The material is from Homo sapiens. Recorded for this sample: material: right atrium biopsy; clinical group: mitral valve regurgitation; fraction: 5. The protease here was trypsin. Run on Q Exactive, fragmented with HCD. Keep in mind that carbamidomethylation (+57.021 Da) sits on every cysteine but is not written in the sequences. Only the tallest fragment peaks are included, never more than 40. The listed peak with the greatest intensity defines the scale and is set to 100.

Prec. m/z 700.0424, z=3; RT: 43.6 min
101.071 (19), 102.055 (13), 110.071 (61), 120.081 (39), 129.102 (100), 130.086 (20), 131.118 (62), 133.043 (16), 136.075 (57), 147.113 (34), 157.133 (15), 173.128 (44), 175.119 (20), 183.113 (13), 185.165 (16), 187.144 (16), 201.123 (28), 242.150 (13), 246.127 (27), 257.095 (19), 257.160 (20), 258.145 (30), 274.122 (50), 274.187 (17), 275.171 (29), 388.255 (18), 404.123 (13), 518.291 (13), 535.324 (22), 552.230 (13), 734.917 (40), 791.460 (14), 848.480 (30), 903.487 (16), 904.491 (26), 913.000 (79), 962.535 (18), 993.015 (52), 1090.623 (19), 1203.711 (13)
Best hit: LCENIAGHLKDAQIFIQK
Confidence: fair, 75%
Next best: LCENIAGHLKDAQLFIQK - speculative, 20%
Fragment assignments for the leading candidate: y1 147.11, y2 275.17, y3 388.26, y4 535.32, y8 962.54, y9 1090.62, y10 1203.71, y13^2 734.92, y14^2 791.46, y15^2 848.48, y16^2 913.00, y17^2 993.02, b2 274.12, y1-H2O 129.10, y1-NH3 130.09, y2-H2O 257.16, y2-NH3 258.15, y16-NH3^2 904.49, a2 246.13, int(QI) 242.15, int(CEN) 404.12, Q immonium 101.07, E immonium 102.06, H immonium 110.07, F immonium 120.08, C(cam) immonium 133.04